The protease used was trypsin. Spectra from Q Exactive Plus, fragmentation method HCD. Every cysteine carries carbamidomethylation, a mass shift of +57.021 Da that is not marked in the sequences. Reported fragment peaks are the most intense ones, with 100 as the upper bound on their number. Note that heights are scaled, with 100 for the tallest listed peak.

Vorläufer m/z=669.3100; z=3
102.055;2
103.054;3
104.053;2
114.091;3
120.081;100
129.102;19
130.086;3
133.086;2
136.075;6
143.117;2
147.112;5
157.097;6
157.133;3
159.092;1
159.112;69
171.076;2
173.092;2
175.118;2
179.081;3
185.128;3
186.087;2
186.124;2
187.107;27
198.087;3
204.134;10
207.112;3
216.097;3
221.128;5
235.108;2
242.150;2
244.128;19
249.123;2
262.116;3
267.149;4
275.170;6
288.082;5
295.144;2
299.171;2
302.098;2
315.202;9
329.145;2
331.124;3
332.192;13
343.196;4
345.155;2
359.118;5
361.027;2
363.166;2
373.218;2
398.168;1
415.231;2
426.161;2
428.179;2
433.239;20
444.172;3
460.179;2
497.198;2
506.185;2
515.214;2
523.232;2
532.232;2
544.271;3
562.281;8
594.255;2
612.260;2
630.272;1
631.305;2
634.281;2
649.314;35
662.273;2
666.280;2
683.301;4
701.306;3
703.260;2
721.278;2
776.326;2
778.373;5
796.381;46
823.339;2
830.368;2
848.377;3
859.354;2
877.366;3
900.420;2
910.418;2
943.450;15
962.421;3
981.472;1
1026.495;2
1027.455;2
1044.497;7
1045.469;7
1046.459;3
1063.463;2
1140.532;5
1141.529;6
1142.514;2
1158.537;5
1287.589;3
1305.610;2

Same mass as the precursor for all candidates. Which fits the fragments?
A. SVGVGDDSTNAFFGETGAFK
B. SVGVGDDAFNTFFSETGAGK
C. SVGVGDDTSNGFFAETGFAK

SVGVGDDAFNTFFSETGAGK, labeled B.

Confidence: confident, 99%
What each peak is:
102.06	immonium E
120.08	immonium F
129.10	y1-H2O
130.09	y1-NH3
147.11	y1
157.10	VG internal
159.11	a2
186.09	GAG internal
186.12	y2-H2O
187.11	b2
198.09	NT-H2O internal
204.13	y2
207.11	FS-CO internal
216.10	NT internal
221.13	TF-CO internal
235.11	FS internal
244.13	b3
249.12	TF internal
262.12	FN internal
267.15	FF-CO internal
275.17	y3
288.08	GDD internal
295.14	FF internal
302.10	DDA internal
315.20	a4
329.15	GVGD internal
332.19	y4
343.20	b4
345.16	FNT-H2O internal
359.12	GDDA internal
363.17	FNT internal
415.23	y5-H2O
433.24	y5
544.27	y6-H2O
562.28	y6
612.26	b7-H2O
630.27	b7
631.31	y7-H2O
649.31	y7
683.30	b8-H2O
701.31	b8
778.37	y8-H2O
796.38	y8
830.37	b9-H2O
848.38	b9
943.45	y9
962.42	b10
1026.50	y10-H2O
1044.50	y10
1063.46	b11
1140.53	y11-H2O
1141.53	y11-H2O M+1
1158.54	y11
1287.59	y12-H2O
1305.61	y12